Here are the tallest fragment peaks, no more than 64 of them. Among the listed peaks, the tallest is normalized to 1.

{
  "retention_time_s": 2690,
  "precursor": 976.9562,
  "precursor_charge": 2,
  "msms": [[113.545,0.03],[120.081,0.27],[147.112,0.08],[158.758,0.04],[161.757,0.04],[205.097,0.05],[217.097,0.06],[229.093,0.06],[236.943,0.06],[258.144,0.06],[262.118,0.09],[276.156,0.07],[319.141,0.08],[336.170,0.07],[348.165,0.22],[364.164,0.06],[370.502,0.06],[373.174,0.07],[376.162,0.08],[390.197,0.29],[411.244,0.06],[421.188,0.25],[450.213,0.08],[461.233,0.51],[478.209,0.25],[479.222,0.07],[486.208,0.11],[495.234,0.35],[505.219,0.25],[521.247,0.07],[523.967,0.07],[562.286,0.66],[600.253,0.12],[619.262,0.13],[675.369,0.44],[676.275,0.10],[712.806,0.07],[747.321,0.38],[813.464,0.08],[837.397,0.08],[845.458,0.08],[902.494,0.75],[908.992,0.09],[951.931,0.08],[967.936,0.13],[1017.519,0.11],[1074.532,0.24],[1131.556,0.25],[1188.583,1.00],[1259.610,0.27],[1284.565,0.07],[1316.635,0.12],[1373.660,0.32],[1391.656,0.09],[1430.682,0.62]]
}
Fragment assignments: {"147.112": "y1", "276.156": "y2", "390.197": "y3", "461.233": "y4", "562.286": "y5", "675.369": "y6", "845.458": "y8", "902.494": "y9", "1017.519": "y10", "1074.532": "y11", "1131.556": "y12", "1188.583": "y13", "1259.610": "y14", "1316.635": "y15", "1373.660": "y16", "1430.682": "y17", "262.118": "b3", "319.141": "b4", "376.162": "b5", "1391.656": "b18", "258.144": "y2-18", "373.174": "y3-17", "837.397": "y20-18^2", "505.219": "b6-18", "619.262": "b8-18", "676.275": "b9-18", "747.321": "b10-18", "348.165": "a5", "967.936": "parent-18^2", "205.097": "int. GF", "120.081": "imm F"}
Possible sequences:
#1 GGFGGFGGGAGGGDGGILTANEK: firm, 99%
Modified residues: none; Calculated monoisotopic mass: 1951.9024 Da; Error: -2.3 ppm; Bond coverage: 19 of 22; Protein: Keratin, type I cytoskeletal 9 (KRT9, P35527); Residues: 132-154; Protein's organism: Homo sapiens; Neutral mass: 1951.898 Da; Order taken from the database: G1-F3, G16-I17

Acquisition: Species: Homo sapiens. Dissociation method: HCD.